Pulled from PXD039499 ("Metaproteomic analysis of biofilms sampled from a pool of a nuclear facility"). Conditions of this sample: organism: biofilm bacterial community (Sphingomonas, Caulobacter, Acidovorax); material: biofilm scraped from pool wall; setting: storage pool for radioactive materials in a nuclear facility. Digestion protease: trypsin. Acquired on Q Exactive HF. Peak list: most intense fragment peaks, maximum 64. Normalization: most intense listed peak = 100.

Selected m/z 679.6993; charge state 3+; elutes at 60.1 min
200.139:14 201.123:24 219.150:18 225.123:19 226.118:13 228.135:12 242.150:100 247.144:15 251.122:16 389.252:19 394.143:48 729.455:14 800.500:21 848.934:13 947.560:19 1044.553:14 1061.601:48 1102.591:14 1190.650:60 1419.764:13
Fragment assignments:
- b2, 242.15
- y10, 1190.65
- int FMD, 394.14
- y9, 1061.60
- y7, 800.50
- b2-NH3, 225.12
- y8, 947.56
- y3, 389.25
- int VF-CO, 219.15
- int VF, 247.14
- y6, 729.46
- int QV-CO, 200.14
- y14^2+, 848.93
- int QV, 228.14
Shortlist:
* IQVFMDIENFANLLNKK, probability 0.99
Monoisotopic mass: 2036.0765 Da
Precursor error: -0.2 ppm
Explained intensity: 82%
Neutral mass: 2036.076 Da
Order not fixed by the main ion series: I1-Q2, F4-I7, N12-L14, N15-K17